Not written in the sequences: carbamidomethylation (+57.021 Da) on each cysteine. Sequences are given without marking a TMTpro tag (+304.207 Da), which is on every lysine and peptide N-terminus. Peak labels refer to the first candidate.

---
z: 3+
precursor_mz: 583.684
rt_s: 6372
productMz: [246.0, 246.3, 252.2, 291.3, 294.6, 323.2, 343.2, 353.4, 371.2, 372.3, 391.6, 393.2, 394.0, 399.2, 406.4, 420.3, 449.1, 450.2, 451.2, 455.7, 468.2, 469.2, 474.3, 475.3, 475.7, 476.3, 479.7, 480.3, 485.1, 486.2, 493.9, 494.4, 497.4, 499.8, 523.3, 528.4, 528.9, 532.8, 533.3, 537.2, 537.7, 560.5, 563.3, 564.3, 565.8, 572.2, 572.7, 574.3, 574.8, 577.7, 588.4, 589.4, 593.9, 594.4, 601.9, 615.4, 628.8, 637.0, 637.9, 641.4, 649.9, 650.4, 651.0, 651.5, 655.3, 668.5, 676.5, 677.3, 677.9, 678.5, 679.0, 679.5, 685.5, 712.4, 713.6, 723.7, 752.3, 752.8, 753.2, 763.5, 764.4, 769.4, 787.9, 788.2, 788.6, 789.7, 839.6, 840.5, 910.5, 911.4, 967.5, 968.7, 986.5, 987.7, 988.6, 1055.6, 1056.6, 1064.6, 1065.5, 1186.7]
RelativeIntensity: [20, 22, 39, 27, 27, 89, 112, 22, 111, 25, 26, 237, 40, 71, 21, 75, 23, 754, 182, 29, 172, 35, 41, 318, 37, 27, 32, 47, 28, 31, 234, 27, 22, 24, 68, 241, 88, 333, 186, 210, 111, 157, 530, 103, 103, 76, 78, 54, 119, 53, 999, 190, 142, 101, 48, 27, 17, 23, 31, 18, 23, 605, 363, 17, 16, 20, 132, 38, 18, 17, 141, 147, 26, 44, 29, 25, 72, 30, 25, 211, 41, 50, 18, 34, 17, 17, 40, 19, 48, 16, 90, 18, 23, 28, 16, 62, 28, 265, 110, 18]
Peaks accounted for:
246.3: y2 +AR
393.2: y3 +F
450.2: y4 +G
563.3: y5 +I
676.5: y6 +L
763.5: y7 +S
910.5: y8 +F
455.7: y8++
967.5: y9 +G
1064.6: y10 +P
532.8: y10++
637.9: y12++ +LP
475.3: b2 +GL
588.4: b3 +L
343.2: b4++ +P
839.6: b6 +PG
493.9: b7++ +F
537.2: b8++ +S
1186.7: b9 +L
593.9: b9++
650.4: b10++ +I
679.0: b11++ +G
1055.6: b8-H2O
528.4: b8-H2O++
560.5: a3
394.0: y3 isotope
451.2: y4 isotope
564.3: y5 isotope
589.4: b3 isotope
677.3: y6 isotope
840.5: b6 isotope
911.4: y8 isotope
1056.6: b8-H2O isotope
1065.5: y10 isotope
Assignment: GLLPPGFSLIGFAR (firm, 99%)
Mods: only the fixed ones
Chemical formula: C78[13C]7H134N18[15N]2O19
Monoisotopic mass: 1748.0310 Da
Neutral mass: 1748.030 Da

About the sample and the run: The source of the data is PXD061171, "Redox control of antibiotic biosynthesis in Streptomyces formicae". The sample was prepared from Streptomyces formicae. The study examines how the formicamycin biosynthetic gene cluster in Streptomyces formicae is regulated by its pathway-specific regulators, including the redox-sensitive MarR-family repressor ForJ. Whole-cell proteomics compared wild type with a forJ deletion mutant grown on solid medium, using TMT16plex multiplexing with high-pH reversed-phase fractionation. The sample: material: whole-cell biomass; medium: SFM agar; time: 5 days growth. The peptides result from digestion with trypsin. Run on Orbitrap Eclipse, fragmented with CID. Fragments were measured at unit resolution, so match them within 0.5 m/z.